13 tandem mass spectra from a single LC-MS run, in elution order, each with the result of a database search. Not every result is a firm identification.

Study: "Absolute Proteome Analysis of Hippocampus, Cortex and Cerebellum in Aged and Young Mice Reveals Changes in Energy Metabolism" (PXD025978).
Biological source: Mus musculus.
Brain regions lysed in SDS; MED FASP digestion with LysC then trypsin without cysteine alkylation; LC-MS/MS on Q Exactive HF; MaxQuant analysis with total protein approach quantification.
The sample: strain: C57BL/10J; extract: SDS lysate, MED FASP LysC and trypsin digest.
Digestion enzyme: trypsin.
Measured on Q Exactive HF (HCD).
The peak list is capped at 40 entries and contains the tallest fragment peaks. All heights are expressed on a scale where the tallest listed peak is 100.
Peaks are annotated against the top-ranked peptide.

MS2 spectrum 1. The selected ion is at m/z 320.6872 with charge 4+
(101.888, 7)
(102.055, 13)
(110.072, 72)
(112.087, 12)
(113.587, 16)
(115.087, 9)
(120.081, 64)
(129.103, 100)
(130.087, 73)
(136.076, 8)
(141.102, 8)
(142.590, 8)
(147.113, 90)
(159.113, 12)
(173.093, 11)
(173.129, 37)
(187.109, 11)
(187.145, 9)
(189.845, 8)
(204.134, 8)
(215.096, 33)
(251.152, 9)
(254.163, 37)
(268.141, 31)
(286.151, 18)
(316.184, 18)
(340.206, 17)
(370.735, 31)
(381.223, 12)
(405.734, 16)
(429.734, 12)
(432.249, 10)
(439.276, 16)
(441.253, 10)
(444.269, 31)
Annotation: none
Leading candidate: unassigned

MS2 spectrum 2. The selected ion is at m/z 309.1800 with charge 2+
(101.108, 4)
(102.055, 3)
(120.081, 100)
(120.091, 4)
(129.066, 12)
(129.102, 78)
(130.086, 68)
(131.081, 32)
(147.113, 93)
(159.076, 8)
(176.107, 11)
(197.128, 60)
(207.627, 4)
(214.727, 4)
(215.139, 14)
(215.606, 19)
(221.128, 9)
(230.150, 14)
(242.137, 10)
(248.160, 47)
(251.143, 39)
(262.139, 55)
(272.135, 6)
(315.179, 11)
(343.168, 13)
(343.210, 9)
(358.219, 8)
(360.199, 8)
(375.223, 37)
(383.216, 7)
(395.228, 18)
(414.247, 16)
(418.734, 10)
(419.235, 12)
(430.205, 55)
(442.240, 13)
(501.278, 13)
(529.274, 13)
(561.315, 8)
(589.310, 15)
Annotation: none
Leading candidate: no confident match

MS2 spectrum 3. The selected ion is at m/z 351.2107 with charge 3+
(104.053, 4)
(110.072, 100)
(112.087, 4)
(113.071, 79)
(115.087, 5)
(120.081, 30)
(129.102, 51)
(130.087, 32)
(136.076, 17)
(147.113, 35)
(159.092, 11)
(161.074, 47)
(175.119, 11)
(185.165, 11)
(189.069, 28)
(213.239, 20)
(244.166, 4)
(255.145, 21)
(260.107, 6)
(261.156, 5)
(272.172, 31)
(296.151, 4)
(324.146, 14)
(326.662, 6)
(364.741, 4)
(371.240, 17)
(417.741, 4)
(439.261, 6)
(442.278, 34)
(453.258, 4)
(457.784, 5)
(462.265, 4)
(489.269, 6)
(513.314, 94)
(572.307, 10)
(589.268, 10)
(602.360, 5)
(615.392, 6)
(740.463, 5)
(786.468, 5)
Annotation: 110.072 (imm H), 112.087 (imm R-NH3), 129.102 (y1-H2O), 130.087 (y1-NH3), 147.113 (y1), 159.092 (imm W), 296.151 (a2), 324.146 (b2), 364.741 (y6^2+), 417.741 (b6^2+), 453.258 (b7^2+), 457.784 (y7^2+), 615.392 (y5)
Leading candidate: HWLIRQAK (probable)
Theoretical neutral mass: 1050.6087 Da; Species: Mus musculus

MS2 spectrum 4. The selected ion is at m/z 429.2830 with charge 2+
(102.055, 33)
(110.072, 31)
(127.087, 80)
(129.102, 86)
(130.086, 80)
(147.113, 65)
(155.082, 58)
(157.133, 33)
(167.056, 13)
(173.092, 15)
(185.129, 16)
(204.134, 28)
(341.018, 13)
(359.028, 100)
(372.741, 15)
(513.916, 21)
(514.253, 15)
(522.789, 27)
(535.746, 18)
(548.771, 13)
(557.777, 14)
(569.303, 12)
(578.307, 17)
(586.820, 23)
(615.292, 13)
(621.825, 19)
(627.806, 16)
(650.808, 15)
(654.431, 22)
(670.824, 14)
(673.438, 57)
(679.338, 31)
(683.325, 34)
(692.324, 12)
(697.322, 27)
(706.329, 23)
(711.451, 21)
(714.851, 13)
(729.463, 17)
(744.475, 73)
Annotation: 129.102 (y1-H2O), 130.086 (y1-NH3), 147.113 (y1), 157.133 (a2), 185.129 (b2), 204.134 (y2), 372.741 (y7^2+), 654.431 (b6), 673.438 (y6), 711.451 (b7), 744.475 (y7)
Leading candidate: LASRILGK (uncertain)

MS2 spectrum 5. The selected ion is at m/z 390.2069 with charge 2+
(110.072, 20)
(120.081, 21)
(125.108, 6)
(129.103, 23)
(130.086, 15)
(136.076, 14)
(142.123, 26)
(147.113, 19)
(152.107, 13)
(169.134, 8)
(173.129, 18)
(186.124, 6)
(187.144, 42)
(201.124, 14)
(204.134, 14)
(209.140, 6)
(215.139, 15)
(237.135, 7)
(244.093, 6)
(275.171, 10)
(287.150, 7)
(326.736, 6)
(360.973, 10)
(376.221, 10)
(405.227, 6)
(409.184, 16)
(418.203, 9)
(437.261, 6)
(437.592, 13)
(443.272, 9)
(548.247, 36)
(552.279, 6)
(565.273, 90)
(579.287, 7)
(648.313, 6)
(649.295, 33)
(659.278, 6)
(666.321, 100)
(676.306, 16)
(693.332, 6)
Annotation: none
Leading candidate: no confident match

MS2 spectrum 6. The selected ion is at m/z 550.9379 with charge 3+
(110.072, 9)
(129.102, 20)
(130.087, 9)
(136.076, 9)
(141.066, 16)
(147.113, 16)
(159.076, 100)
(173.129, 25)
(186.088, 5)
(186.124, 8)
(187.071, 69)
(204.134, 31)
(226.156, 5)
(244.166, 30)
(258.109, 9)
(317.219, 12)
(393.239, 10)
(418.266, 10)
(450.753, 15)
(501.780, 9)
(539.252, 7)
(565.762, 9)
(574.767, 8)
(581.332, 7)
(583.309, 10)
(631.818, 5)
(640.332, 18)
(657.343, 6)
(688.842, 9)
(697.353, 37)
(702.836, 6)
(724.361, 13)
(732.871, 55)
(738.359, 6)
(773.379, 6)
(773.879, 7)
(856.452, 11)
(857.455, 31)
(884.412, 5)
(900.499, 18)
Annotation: none
Leading candidate: none found

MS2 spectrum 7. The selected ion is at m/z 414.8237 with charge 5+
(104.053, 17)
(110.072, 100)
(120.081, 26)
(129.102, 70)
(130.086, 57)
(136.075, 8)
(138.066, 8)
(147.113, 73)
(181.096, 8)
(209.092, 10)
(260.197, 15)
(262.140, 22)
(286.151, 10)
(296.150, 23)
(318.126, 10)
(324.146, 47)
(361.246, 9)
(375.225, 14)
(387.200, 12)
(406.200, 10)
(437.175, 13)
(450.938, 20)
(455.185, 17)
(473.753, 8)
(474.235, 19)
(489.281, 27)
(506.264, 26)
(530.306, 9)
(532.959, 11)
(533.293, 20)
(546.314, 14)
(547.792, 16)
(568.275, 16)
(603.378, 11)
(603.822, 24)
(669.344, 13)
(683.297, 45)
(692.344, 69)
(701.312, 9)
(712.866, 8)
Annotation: none
Leading candidate: unassigned

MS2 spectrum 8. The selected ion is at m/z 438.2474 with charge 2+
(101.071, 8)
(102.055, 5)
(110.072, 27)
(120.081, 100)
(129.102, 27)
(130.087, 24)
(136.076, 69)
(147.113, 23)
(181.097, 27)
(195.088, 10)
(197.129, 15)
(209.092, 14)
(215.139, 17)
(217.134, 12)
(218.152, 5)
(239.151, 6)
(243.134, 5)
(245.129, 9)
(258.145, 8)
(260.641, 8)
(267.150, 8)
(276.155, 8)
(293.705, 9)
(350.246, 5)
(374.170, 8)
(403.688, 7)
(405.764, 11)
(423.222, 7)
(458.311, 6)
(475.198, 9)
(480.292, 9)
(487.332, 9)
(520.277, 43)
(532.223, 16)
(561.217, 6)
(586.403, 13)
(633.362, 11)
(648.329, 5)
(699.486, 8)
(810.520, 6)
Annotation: 102.055 (a1), 120.081 (imm F), 129.102 (y1-H2O), 130.087 (y1-NH3), 147.113 (y1), 215.139 (a2), 217.134 (internal PF-CO), 243.134 (b2), 245.129 (internal PF), 258.145 (y2-H2O), 260.641 (y4^2+), 276.155 (y2), 423.222 (y3), 520.277 (y4), 633.362 (y5)
Leading candidate: EILPFEK (probable)
Theoretical neutral mass: 874.4800 Da; Species: Mus musculus
Probably co-isolated: EPFFHGHDNYDQLVRIAK, charge 5, m/z 438.02; its peaks: 218.152 (y2), 374.170 (b3), 487.332 (y4), 586.403 (y5), 699.486 (y6)

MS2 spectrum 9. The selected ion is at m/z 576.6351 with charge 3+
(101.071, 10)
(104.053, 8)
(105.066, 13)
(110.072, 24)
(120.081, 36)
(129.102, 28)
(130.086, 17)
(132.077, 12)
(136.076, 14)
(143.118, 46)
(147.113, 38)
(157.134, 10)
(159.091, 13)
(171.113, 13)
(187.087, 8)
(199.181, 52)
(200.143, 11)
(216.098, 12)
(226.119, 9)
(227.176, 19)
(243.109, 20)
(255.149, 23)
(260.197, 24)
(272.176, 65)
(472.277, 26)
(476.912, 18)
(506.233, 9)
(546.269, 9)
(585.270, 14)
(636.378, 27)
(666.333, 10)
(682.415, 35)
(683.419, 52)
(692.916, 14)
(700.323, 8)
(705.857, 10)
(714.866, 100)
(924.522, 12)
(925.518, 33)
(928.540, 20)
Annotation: none
Leading candidate: no peptide assigned

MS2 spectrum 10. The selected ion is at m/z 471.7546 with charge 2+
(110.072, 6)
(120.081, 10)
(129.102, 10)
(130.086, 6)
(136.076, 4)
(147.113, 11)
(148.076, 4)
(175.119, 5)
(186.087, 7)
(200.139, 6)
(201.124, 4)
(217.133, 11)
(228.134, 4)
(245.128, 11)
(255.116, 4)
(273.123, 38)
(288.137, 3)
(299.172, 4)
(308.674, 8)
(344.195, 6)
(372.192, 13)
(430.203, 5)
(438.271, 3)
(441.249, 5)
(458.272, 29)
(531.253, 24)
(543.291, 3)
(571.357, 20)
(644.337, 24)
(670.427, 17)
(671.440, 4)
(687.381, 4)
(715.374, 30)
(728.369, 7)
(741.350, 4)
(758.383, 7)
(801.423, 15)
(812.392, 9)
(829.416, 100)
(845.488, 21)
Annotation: none
Leading candidate: not identified

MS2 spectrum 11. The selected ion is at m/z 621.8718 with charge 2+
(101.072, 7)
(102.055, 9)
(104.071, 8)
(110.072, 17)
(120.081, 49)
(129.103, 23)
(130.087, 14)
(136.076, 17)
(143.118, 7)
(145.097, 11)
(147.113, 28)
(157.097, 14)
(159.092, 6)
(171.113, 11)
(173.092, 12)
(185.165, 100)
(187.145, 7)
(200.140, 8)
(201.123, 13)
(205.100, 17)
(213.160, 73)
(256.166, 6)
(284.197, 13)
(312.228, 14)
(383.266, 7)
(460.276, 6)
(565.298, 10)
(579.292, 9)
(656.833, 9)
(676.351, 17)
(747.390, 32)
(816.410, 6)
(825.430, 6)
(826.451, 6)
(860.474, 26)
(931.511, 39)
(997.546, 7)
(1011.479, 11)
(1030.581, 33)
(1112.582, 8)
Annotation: none
Leading candidate: no reliable match

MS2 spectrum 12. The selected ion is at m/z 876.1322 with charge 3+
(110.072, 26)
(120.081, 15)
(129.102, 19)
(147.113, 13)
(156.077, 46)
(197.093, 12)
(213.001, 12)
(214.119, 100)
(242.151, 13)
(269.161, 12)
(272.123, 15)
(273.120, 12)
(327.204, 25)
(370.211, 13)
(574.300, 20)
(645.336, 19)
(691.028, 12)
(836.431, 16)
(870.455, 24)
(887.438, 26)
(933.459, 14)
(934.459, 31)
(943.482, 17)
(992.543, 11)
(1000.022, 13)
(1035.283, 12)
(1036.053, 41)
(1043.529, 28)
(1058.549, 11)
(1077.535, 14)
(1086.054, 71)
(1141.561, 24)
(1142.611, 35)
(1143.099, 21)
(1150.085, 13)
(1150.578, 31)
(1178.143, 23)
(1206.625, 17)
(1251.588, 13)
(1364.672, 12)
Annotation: none
Leading candidate: unknown

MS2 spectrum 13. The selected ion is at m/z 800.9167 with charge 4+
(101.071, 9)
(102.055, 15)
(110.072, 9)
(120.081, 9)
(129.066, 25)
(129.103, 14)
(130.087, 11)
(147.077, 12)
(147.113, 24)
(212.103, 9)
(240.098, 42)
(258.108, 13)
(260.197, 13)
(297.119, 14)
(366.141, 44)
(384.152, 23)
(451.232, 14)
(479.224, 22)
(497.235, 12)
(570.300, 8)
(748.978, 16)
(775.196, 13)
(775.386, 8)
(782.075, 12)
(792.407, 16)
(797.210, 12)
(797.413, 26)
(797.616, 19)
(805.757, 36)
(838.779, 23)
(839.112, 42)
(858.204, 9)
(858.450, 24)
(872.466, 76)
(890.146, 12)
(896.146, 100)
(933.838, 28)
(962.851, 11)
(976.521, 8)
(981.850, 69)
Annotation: 101.071 (imm Q), 102.055 (a1), 129.103 (y1-H2O), 130.087 (y1-NH3), 147.113 (y1), 240.098 (b2-H2O), 258.108 (b2), 260.197 (y2), 297.119 (b3-H2O), 384.152 (b4-H2O), 497.235 (b5-H2O), 782.075 (y20^3+), 805.757 (y21^3+), 838.779 (y22^3+), 839.112 (y22^3+ isotope), 872.466 (y23^3+), 896.146 (y24^3+), 933.838 (y25^3+), 962.851 (y26^3+), 981.850 (y27^3+)
Leading candidate: EQGSLATVAAQREEELSALRDQLESTQIK (probable)
Theoretical neutral mass: 3199.6321 Da; Species: Mus musculus